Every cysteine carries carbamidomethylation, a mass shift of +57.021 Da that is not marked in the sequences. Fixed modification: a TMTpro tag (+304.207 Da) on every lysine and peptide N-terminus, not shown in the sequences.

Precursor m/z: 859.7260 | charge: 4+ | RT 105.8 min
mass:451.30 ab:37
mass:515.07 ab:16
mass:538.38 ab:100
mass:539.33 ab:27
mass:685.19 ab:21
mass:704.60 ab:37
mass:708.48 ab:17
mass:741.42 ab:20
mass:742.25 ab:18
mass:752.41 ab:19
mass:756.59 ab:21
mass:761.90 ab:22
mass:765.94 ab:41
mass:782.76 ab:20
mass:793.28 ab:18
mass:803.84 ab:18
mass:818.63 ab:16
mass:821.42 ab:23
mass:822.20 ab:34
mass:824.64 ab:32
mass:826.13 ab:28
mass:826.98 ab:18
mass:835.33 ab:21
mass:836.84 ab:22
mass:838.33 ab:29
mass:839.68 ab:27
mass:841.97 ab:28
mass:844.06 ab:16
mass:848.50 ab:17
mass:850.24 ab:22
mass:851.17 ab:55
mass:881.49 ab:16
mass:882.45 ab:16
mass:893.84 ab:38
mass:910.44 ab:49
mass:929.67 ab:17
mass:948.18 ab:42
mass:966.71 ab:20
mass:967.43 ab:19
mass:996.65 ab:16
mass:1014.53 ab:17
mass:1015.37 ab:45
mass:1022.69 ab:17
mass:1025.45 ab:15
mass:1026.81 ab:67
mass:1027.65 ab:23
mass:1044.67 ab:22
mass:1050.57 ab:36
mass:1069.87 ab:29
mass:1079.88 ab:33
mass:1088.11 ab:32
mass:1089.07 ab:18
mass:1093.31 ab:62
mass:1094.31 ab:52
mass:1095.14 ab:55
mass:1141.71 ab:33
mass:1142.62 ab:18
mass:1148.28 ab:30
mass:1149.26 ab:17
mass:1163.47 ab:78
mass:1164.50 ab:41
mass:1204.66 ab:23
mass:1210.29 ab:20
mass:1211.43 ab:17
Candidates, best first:
1. TTPPVEVLHENESGGSEIKDIGSK (confidence 99%)
Chemical formula: C131[13C]21H250N32[15N]6O50 | Theoretical neutral mass: 3434.8715 Da | Precursor mass error: +1.0 ppm | Share of listed intensity explained: 36% | Cleavages seen: 13 of 23 | Protein match: Reticulon-3 (RTN3, O95197) | Residues: 686-709 | Taxon: Homo sapiens | Stretches of unproven order: T1-E6, N11-E12, S16-E17, I18-D20
Peak annotations: 451.30 y1, 538.38 y2, 539.33 y2 M+1, 685.19 y7^2, 704.60 b10^2, 708.48 y4, 765.94 y16^3, 793.28 y9^2, 826.13 b12^2, 850.24 y11^2, 893.84 y12^2, 910.44 b20^3, 929.67 b6, 948.18 b21^3, 1015.37 y14^2, 1079.88 y15^2, 1141.71 b8, 1142.62 b8 M+1, 1148.28 y16^2, 1204.66 y17^2

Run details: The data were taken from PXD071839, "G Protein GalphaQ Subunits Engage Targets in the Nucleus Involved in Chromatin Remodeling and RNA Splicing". The analysed material came from Homo sapiens. Sample conditions: strain: HEK293A; material: cells; extract: streptavidin pulldown of biotinylated proteins; multiplexed conditions: Galphaq(Q209L)-TurboID, Galphaq(wild type)-TurboID, TurboID-CaaX control. Peptides were generated by digestion with trypsin. The measurements used Orbitrap Fusion as the mass spectrometer and CID for fragmentation. MS2 resolution: low (0.5 m/z tolerance).